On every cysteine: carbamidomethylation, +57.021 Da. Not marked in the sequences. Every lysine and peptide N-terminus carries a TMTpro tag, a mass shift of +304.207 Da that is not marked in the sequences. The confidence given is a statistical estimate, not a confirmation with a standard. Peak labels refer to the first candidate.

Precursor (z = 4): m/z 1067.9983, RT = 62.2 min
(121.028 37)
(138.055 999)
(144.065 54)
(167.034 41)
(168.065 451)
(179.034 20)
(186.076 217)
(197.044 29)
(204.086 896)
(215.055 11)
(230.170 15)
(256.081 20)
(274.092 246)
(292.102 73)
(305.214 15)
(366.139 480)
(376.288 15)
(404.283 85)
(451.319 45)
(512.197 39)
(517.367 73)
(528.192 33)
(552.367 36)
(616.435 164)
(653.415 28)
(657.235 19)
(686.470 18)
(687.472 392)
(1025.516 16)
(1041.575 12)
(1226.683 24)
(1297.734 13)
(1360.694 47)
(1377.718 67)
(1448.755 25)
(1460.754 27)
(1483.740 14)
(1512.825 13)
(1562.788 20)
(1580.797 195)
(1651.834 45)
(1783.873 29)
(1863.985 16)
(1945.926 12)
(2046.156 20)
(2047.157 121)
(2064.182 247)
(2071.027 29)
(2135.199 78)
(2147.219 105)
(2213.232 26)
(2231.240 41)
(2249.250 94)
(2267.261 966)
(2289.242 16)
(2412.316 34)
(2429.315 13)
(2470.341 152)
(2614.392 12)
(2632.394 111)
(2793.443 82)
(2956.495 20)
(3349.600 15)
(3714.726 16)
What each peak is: 451.319 [y1], 552.367 [y2], 653.415 [y3], 1377.718 [y10], 1448.755 [y11], 404.283 [b1], 517.367 [b2], 616.435 [b3], 687.472 [b4], 1297.734 [b10], 1512.825 [b12], 1360.694 [y10-NH3], 376.288 [a1], 138.055 [ox HexNAc fragment], 144.065 [ox HexNAc fragment], 168.065 [ox HexNAc-2H2O], 186.076 [ox HexNAc-H2O], 204.086 [ox HexNAc], 274.092 [ox NeuAc-H2O], 292.102 [ox NeuAc], 366.139 [ox HexHexNAc], 528.192 [ox Hex2HexNAc], 657.235 [ox HexHexNAcNeuAc], 2064.182 [Y0], 2267.261 [Y1], 2470.341 [Y2], 2632.394 [Y3], 2956.495 [Y5], 305.214 [intact tag]
Peptide: VLVAPPSEEANTTK carrying about 2205 Da of N-glycan of unsettled composition
Estimated confidence: probable

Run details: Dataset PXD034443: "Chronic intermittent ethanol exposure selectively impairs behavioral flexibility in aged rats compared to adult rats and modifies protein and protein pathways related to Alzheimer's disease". The sample comes from Rattus norvegicus. Experimental condition: material: hippocampus; time: aged (70 weeks old at start); tmt mix: ethanol gavage and water gavage rats; fraction: 24. Proteins were cut into peptides with trypsin. The instrument was Q Exactive HF.